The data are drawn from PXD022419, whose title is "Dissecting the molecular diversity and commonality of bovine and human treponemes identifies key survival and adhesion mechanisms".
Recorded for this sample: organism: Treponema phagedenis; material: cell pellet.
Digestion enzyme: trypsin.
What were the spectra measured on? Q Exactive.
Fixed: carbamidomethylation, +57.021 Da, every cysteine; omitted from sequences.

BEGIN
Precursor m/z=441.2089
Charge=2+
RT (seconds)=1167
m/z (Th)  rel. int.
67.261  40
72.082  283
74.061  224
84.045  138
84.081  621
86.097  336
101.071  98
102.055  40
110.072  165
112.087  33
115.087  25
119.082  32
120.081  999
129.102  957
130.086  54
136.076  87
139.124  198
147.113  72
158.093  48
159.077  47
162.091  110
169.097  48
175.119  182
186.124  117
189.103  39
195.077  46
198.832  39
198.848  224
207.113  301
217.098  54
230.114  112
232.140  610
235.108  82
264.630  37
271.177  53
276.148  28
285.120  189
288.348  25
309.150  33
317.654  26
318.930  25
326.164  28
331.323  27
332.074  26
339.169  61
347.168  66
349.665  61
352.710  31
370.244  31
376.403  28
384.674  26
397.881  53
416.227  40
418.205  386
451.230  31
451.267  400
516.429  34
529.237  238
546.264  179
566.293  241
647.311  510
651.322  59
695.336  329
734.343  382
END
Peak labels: 175.119 = y1 +R, 232.140 = y2 +G, 347.168 = y3 +D, 418.205 = y4 +A, 546.264 = y5 +Q, 647.311 = y6 +T, 734.343 = y7 +S, 235.108 = b2 +FS, 158.093 = y1-17, 529.237 = y5-17, 264.630 = y5-18^2, 217.098 = b2-18, 207.113 = a2, 230.114 = int. TQ, 74.061 = imm. T, 84.045 = imm. Q-17, 101.071 = imm. Q, 112.087 = imm. R-17, 120.081 = imm. F
Likeliest peptide: FSTQADGR (confident, 99%)
Modifications: none
Precursor mass error: -0.7 ppm
Intensity explained: 46%
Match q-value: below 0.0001
Protein match: ABC transporter permease (FUT82_05585, A0A0B7H1P9)
Position in protein: 160-167